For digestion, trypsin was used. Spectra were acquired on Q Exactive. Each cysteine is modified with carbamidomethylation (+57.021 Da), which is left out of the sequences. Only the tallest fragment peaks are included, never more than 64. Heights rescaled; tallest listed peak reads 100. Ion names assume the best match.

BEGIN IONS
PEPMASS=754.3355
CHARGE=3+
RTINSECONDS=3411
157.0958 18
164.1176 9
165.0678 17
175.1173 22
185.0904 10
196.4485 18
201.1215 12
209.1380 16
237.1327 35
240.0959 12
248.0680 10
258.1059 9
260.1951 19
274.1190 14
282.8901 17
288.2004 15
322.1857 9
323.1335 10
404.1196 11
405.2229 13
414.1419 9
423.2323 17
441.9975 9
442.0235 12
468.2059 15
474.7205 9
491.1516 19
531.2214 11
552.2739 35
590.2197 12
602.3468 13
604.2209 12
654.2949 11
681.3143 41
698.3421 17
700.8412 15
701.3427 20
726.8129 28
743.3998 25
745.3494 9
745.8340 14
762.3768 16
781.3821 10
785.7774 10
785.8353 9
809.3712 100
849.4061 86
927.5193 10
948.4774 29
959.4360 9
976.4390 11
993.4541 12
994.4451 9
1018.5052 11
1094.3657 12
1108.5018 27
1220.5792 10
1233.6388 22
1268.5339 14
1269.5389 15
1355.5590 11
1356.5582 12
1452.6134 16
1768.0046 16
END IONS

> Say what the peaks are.
m/z 157.0958: int PS-CO
m/z 185.0904: int PS
m/z 209.1380: a2
m/z 237.1327: b2
m/z 240.0959: int EQ-H2O
m/z 248.0680: int SC
m/z 258.1059: int EQ
m/z 260.1951: y2
m/z 404.1196: int CQD
m/z 405.2229: b4-H2O
m/z 423.2323: b4
m/z 491.1516: int SCQD
m/z 552.2739: b5
m/z 602.3468: y5
m/z 604.2209: int PSCCV
m/z 681.3143: b6
m/z 726.8129: y12(2+)
m/z 745.3494: y6-NH3
m/z 762.3768: y6
m/z 781.3821: a7
m/z 809.3712: b7
m/z 849.4061: y7
m/z 948.4774: y8
m/z 993.4541: b9
m/z 1108.5018: y9
m/z 1268.5339: y10
m/z 1269.5389: y10 isotope
m/z 1355.5590: y11
m/z 1356.5582: y11 isotope
m/z 1452.6134: y12

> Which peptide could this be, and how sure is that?
1) HVSVEEQPSCCVSCQDVLK	99%

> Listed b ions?
b2, b4, b5, b6, b7 and b9.

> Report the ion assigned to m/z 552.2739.
m/z 552.2739, ion b5, the first 5 residues (HVSVE), charge 1+.

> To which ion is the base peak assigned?
The signal at m/z 809.3712 is annotated b7: the first 7 residues (HVSVEEQ), charge 1+.